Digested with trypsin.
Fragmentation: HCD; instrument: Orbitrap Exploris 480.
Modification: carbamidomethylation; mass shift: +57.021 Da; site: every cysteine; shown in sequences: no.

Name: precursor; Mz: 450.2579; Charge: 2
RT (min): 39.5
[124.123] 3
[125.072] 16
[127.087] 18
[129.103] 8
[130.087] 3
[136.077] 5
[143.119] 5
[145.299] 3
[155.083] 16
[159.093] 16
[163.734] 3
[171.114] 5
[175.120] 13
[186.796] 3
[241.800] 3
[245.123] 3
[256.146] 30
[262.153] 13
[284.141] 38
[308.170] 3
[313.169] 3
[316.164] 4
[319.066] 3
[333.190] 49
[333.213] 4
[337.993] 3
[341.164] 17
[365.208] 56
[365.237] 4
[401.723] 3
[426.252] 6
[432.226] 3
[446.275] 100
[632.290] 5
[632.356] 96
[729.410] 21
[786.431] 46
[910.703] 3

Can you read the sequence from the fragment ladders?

The precursor ion (m/z 450.2579, charge 2+) has a neutral mass of 898.501 Da.

y ions in order from the C-terminus, measured from water plus a proton (19.018):
y1 175.120: +156.102 = R
y2 262.153: +87.033 = S
y3 333.190: +71.037 = A
y4 446.275: +113.085 = L/I
y5 632.356: +186.081 = W
y6 729.410: +97.054 = P
y7 786.431: +57.021 = G
From: last y ion; to: whole peptide (MH+); difference: 113.08 = L/I

This spectrum was matched to LGPWIASR, which has a computed mass of 898.502 Da. The masses do not tell L from I, so that choice is not read from the ladders.

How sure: high
Peak assignments: 446.275 [y4], 632.356 [y5], 365.208 [y6++], 333.190 [y3], 786.431 [y7], 284.141 [internal PW], 256.146 [internal PW-CO], 729.410 [y6], 127.087 [internal GP-CO], 341.164 [internal GPW], 159.093 [imm(W)], 155.083 [internal GP], 175.120 [y1], 262.153 [y2], 143.119 [a2], 171.114 [b2], 316.164 [y3-NH3], 245.123 [y2-NH3], 308.170 [y5-NH3++]